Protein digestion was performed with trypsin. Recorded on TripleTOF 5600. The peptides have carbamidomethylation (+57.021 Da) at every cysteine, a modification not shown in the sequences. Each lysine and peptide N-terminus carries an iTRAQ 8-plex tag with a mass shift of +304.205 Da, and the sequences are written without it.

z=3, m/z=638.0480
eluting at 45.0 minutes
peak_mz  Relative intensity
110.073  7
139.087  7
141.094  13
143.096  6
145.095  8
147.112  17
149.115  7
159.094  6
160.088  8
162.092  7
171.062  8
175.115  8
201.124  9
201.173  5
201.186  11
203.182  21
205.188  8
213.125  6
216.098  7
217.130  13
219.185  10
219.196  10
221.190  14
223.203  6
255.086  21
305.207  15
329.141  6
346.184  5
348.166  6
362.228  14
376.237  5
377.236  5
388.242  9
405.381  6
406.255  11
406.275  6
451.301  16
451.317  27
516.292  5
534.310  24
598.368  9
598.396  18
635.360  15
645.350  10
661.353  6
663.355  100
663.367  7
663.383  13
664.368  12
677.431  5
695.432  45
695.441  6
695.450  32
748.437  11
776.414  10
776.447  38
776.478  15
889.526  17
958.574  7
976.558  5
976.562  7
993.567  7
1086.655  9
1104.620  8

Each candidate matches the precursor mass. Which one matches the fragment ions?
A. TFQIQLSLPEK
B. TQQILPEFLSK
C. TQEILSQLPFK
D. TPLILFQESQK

Candidate C, TQEILSQLPFK. Series b and y, matched ions: 2 for A, 3 for B, 10 for C and 2 for D.

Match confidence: confident, 99%
Identified fragments: 451.317 y1 | 598.396 y2 | 695.441 y3 | 406.255 b1 | 534.310 b2 | 663.367 b3 | 776.447 b4 | 889.526 b5 | 976.562 b6 | 1104.620 b7 | 677.431 y3-H2O | 645.350 b3-H2O | 635.360 a3